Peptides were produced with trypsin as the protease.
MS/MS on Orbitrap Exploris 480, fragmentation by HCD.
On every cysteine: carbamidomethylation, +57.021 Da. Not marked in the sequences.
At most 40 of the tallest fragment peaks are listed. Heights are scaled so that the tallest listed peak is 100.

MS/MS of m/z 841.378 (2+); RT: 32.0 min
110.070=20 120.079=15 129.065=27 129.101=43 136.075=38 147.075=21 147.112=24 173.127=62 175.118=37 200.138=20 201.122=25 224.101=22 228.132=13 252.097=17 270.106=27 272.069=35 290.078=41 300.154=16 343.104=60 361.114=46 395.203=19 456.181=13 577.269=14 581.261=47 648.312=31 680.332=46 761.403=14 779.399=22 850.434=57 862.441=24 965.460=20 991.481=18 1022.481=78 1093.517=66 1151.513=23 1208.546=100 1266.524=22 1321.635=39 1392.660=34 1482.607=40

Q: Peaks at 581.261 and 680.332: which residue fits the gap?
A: The match is valine (V): gap 99.071, residue mass 99.068.

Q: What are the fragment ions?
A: y1 +R 175.118, y3 +YG 395.203, y5 +GE 581.261, y6 +V 680.332, y7 +V 779.399, y8 +A 850.434, y9 +D 965.460, y10 +G 1022.481, y11 +A 1093.517, y12 +D 1208.546, y13 +L 1321.635, y14 +A 1392.660, b2 +EC 290.078, b3 +A 361.114, b2-H2O 272.069, b3-H2O 343.104, AG internal 129.065, ALD internal 300.154, imm. Y 136.075

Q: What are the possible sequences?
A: ECALDAGDAVVGEYGR
Match confidence: high, 99%